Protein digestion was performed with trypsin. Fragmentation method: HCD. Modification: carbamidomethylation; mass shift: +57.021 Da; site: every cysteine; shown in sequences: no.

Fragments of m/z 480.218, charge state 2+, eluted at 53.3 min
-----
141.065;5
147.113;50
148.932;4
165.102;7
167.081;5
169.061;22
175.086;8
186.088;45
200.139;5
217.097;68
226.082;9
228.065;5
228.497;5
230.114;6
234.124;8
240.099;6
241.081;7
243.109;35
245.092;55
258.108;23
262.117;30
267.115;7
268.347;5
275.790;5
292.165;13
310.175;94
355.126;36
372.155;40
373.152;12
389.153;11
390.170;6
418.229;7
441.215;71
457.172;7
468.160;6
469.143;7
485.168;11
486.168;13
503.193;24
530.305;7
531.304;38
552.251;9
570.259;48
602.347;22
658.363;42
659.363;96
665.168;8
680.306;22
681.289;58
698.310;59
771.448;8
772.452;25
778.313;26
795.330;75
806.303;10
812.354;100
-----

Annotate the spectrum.
147.113: y1
230.114: int(QE-CO)
234.124: a2
240.099: int(QE-H2O)
243.109: int(NQ)
245.092: b2-NH3
258.108: int(QE)
262.117: b2
292.165: y2-H2O
310.175: y2
373.152: b3-NH3
390.170: b3
441.215: y3
503.193: int(NQEM)
552.251: y4-H2O
570.259: y4
680.306: y5-H2O
681.289: y5-NH3
698.310: y5
795.330: y6-NH3
812.354: y6

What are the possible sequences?
* FNQEMYK [high]

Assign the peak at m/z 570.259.
m/z 570.259 corresponds to y4, i.e. the last 4 residues (EMYK), charge 1+.